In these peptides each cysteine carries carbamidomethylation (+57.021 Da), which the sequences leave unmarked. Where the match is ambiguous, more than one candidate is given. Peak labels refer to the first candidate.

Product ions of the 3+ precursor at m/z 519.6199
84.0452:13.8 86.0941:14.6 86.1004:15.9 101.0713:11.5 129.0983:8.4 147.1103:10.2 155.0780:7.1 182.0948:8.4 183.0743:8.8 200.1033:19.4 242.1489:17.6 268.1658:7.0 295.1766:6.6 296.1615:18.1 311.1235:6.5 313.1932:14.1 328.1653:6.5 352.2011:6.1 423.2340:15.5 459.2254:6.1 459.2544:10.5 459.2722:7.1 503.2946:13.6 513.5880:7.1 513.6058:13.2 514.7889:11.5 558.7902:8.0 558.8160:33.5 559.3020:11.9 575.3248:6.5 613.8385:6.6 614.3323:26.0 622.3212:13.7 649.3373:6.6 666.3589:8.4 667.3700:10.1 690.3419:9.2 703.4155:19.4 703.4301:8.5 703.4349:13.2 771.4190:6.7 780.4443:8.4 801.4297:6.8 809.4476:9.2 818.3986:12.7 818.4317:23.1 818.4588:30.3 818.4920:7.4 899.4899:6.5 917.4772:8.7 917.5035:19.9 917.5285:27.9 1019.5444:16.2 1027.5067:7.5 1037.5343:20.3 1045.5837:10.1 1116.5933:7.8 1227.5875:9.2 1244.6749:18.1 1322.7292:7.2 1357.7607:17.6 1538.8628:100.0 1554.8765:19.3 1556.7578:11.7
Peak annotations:
mz,ion
84.0452,immonium E-H2O
86.0941,immonium L/I
101.0713,a1
147.1103,y1
182.0948,b2-H2O
183.0743,b2-NH3
200.1033,b2
242.1489,LQ internal
295.1766,b3-H2O
296.1615,b3-NH3
313.1932,b3
328.1653,QAQ internal
352.2011,y6++
423.2340,b4-H2O
459.2544,y8++
503.2946,y4
513.6058,parent-H2O+++
514.7889,y9-NH3++
558.8160,y10++
613.8385,y11-H2O++
614.3323,y11-NH3++
622.3212,b6-H2O
703.4155,y6
801.4297,y7-NH3
818.4317,y7
899.4899,y8-H2O
917.5035,y8
1037.5343,b10-NH3
1045.5837,y9
1116.5933,y10
1227.5875,y11-NH3
1244.6749,y11
1357.7607,y12
Match: QALQAQVDSLRAEK
Probability: 99%
Chemical formula: C65H113N21O23
Error: +3.9 ppm
Share of listed intensity explained: 52%
Measured neutral mass: 1555.838 Da
Residues whose order the peaks leave open: Q1-A2, S9-L10, R11-E13

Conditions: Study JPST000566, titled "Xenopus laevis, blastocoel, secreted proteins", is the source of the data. The sample is from Xenopus laevis. Proteins were cut into peptides with trypsin.